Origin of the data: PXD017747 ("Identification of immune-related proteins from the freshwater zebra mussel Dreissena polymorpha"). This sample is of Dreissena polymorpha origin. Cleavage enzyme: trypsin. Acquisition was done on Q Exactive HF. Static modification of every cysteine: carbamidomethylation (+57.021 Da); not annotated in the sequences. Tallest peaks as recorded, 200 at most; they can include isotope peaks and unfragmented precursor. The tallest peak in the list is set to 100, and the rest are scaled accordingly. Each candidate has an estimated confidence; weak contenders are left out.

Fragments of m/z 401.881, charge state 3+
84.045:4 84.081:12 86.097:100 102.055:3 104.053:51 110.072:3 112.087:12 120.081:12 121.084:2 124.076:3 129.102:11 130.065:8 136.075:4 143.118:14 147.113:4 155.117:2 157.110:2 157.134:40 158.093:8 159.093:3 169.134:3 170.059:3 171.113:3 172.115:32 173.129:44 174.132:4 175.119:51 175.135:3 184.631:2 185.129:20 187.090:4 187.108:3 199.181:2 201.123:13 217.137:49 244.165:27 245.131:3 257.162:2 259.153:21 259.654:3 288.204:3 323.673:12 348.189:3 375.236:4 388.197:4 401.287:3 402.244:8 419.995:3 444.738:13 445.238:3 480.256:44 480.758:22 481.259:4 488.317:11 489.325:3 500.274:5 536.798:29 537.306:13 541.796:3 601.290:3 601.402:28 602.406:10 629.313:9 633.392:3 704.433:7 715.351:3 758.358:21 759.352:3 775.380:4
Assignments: 175.119 y1; 259.153 y3++; 323.673 y4++; 775.380 y5; 388.197 y5++; 444.738 y6++; 480.256 y7++; 536.798 y8++; 245.131 b2; 157.110 y1-H2O; 158.093 y1-NH3; 500.274 y3-NH3; 629.313 y4-NH3; 758.358 y5-NH3; 217.137 a2; 157.134 internal-LA-CO; 185.129 internal-LA; 84.045 immonium E-H2O; 86.097 immonium L/I; 102.055 immonium E; 104.053 immonium M; 112.087 immonium R-NH3; 159.093 immonium W; 259.654 y3++ 13C; 445.238 y6++ 13C; 480.758 y7++ 13C; 481.259 y7++ 13C2
Matches:
* MLAIEEWRR, 99%
Modified residues: none
Chemical formula: C53H86N16O14S
Calculated mass: 1202.6230 Da
Matched intensity: 62%
Bonds covered: 7 of 8
Order taken from the database: W7-R8